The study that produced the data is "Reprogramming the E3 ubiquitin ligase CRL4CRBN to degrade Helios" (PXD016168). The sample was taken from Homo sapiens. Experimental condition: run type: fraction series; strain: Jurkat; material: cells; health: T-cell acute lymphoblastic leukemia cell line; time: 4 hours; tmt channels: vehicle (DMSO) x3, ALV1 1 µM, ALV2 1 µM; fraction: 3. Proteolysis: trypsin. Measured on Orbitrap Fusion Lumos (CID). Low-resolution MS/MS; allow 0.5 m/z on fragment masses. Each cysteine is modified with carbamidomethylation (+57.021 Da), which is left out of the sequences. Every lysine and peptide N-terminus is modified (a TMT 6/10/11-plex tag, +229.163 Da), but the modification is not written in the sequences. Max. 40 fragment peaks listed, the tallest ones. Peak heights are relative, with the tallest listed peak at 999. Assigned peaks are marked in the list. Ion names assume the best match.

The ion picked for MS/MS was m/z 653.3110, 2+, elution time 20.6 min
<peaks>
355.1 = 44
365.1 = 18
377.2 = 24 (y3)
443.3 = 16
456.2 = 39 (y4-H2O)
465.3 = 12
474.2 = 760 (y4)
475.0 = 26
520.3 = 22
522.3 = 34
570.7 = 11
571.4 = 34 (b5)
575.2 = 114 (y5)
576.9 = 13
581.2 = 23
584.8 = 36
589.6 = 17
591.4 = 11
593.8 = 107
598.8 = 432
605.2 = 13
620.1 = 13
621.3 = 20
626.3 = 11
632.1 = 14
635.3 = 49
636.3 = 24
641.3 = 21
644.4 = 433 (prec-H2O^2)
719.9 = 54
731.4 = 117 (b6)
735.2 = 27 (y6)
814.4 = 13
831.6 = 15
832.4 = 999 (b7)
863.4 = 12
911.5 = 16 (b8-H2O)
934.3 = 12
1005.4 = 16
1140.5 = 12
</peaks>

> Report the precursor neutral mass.
M = (m/z − 1.00728) × 2 = 1304.607 Da.

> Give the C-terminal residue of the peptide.
T, that is, threonine.

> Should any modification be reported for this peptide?
No modifications to list.

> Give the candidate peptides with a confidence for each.
AAAGACTPPCT
Est. probability: 99%
Alternatives: none found

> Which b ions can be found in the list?
b5, b6 and b7.

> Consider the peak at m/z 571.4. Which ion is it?
What appears at m/z 571.4 is b5, namely the first 5 residues (AAAGA), charge 1+.

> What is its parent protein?
Isoform 2 of 28S rRNA (cytosine-C(5))-methyltransferase (NSUN5, Q96P11-2), residues 456 to 466.

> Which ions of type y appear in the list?
y3, y4, y5 and y6.